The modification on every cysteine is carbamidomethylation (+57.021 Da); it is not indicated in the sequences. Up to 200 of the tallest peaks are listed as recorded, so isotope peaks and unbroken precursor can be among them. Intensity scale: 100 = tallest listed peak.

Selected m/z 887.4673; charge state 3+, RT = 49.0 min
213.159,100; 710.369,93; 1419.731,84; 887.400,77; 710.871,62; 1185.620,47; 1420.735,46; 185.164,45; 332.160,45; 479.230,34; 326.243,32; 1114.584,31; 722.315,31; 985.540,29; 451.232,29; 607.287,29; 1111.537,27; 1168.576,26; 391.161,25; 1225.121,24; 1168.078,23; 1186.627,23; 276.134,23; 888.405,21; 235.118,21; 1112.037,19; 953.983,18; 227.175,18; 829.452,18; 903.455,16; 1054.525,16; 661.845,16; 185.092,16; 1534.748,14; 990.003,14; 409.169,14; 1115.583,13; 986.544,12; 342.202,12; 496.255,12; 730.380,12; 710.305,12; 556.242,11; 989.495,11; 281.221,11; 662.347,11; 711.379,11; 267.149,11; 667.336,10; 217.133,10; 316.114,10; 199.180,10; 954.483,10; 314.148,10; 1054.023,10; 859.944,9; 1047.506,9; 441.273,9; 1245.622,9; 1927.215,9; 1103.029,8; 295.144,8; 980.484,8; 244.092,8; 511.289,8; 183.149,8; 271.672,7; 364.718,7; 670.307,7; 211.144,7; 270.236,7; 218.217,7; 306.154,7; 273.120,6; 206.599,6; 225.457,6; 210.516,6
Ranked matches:
  VLLLDEATSALDPHAEGVVQQALDR (0.99)
Molecular formula: C115H190N32O40
Mass error: -0.6 ppm
Share of listed intensity explained: 63%
Bond coverage: 16 of 24
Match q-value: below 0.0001
Protein match: Uncharacterized protein (CTHT_0072760, G0SG01)
Position in protein: 558-582
Protein's organism: Chaetomium thermophilum
Observed mass: 2659.380 Da
Order not shown by the fragments: V1-L2, A10-L11, G17-V18, Q20-R25
Ions assigned: 730.38 is y6, 829.45 is y7, 985.54 is y9, 1114.58 is y10, 1185.62 is y11, 661.85 is y12^2+, 1419.73 is y13, 710.37 is y13^2+, 1534.75 is y14, 859.94 is y16^2+, 903.46 is y17^2+, 953.98 is y18^2+, 989.50 is y19^2+, 1054.02 is y20^2+, 1111.54 is y21^2+, 1168.08 is y22^2+, 213.16 is b2, 326.24 is b3, 273.12 is y2-17, 1103.03 is y21-17^2+, 185.16 is a2, 199.18 is LL-28 internal, 227.18 is LL internal, 235.12 is PH internal, 306.15 is PHA internal, 316.11 is DEA internal, 342.20 is LLD internal, 662.35 is y12^2+ 13C, 710.87 is y13^2+ 13C, 711.38 is y13^2+ 13C2, 954.48 is y18^2+ 13C, 986.54 is y9 13C, 990.00 is y19^2+ 13C, 1054.53 is y20^2+ 13C, 1112.04 is y21^2+ 13C, 1115.58 is y10 13C, 1168.58 is y22^2+ 13C, 1186.63 is y11 13C, 1420.74 is y13 13C

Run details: The sample was prepared from Thermochaetoides thermophila. Recorded for this sample: material: purified mitochondrial complex I. For digestion, trypsin was used. Which instrument and fragmentation? Orbitrap Fusion Lumos and HCD.